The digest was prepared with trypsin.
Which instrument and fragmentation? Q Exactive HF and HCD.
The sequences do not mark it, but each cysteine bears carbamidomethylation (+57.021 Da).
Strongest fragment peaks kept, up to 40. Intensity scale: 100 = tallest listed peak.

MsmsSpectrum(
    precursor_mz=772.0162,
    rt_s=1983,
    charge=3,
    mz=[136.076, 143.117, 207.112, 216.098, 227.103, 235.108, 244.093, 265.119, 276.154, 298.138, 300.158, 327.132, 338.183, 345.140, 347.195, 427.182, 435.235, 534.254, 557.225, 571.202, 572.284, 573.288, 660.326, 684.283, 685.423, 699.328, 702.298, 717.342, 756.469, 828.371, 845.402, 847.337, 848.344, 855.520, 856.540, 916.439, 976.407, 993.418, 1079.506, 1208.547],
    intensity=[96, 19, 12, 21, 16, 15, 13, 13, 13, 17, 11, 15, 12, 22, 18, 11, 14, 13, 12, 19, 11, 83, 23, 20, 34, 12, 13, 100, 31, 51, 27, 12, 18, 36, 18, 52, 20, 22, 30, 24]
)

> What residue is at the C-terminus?
Residue: lysine (K).

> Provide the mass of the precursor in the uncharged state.
2313.027 Da; that is (m/z − 1.00728) times 3.

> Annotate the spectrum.
276.154 = y2; 347.195 = y3; 573.288 = y5; 660.326 = y6; 717.342 = y7; 845.402 = y8; 916.439 = y9; 1079.506 = y10; 1208.547 = y11; 244.093 = b2; 345.140 = b3; 702.298 = b6; 993.418 = b9; 699.328 = y7-18; 828.371 = y8-17; 327.132 = b3-18; 571.202 = b5-18; 684.283 = b6-18; 216.098 = a2; 207.112 = int(YA-28); 227.103 = int(PE); 235.108 = int(YA); 298.138 = int(PEA); 300.158 = int(GIE); 427.182 = int(PEAE); 136.076 = immonium Y

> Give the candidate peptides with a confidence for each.
ENTEDIYAGIEYAQGSPEAEK 0.99